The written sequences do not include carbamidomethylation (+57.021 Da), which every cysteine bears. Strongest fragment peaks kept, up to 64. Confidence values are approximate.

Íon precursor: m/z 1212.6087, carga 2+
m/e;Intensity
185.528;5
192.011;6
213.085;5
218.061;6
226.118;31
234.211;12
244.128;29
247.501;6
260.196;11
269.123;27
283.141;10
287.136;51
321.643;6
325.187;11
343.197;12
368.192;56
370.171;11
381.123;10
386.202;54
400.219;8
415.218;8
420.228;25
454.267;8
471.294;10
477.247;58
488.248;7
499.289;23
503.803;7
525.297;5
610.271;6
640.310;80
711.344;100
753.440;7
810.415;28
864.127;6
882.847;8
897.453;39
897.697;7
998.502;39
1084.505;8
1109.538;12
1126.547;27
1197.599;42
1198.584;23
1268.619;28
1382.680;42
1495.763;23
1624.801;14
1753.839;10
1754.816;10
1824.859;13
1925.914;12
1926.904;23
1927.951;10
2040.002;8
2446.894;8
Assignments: 260.196 = y2 | 420.228 = y3 | 477.247 = y4 | 640.310 = y5 | 711.344 = y6 | 810.415 = y7 | 897.453 = y8 | 998.502 = y9 | 1126.547 = y10 | 1197.599 = y11 | 1268.619 = y12 | 1382.680 = y13 | 1495.763 = y14 | 1624.801 = y15 | 1753.839 = y16 | 1824.859 = y17 | 1925.914 = y18 | 287.136 = b2 | 386.202 = b3 | 499.289 = b4 | 1109.538 = y10-17 | 269.123 = b2-18 | 368.192 = b3-18 | 471.294 = a4 | 218.061 = GC internal | 381.123 = YGC internal | 415.218 = LTAE internal | 1926.904 = y18 M+1
Match: [+43.0058]-DKVLTAEELNAAQTSVAYGCIK
Certainty: 0.98
Molecular formula: C103H170N28O37S
Calculated monoisotopic mass: 2423.2002 Da
Intensity explained: 76%
Source protein: Arginine--tRNA ligase, cytoplasmic (RARS1, P54136)
Location: 483-504
Protein's organism: Homo sapiens
Neutral mass: 2423.203 Da

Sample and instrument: Sample: Homo sapiens. Conditions of this sample: material: lung tissue; clinical group: lung squamous cell carcinoma tumor; method: label-free LC-MS/MS, Q Exactive, basic reversed-phase fractionation; fraction: bRPLC fraction 04. Digestion was done with trypsin. Note that fragmentation was by HCD.